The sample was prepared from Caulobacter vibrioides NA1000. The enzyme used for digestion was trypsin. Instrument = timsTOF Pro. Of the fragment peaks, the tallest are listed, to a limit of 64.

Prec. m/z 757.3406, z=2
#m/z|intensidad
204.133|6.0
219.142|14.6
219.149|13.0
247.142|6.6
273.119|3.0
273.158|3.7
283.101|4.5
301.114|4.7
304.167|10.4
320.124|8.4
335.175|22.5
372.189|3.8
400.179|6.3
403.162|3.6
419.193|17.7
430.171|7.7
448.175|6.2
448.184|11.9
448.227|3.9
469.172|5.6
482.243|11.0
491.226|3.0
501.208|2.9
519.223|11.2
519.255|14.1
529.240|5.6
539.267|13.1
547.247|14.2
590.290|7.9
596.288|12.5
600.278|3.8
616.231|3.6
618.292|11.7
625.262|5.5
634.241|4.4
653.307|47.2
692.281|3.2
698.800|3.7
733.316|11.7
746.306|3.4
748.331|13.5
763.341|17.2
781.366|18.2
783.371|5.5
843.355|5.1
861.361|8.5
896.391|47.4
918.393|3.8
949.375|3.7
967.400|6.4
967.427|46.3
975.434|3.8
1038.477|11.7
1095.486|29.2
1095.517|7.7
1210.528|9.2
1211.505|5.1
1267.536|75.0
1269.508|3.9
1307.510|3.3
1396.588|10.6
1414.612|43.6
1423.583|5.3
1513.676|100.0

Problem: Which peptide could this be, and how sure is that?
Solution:
1) VFGDGAADQGGGFMGK, probability 99%

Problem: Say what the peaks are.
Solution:
mz,ion
204.13,y2
335.18,y3
482.24,y4
539.27,y5
596.29,y6
653.31,y7
781.37,y8
896.39,y9
967.43,y10
1038.48,y11
1095.49,y12
1210.53,y13
1267.54,y14
1414.61,y15
247.14,b2
304.17,b3
419.19,b4
547.25,b6
618.29,b7
733.32,b8
861.36,b9
918.39,b10
975.43,b11
625.26,y14-H2O++
1396.59,y15-H2O
698.80,y15-H2O++
529.24,b6-H2O
600.28,b7-H2O
843.36,b9-H2O
219.15,a2
519.26,a6
590.29,a7
748.33,parent-H2O++
1513.68,parent
301.11,int(DQG)
320.12,int(FGD)

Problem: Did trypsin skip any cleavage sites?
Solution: Missed cleavages: none.

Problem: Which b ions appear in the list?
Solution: b2, b3, b4, b6, b7, b8, b9, b10 and b11.

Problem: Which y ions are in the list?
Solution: y2, y3, y4, y5, y6, y7, y8, y9, y10, y11, y12, y13, y14 and y15.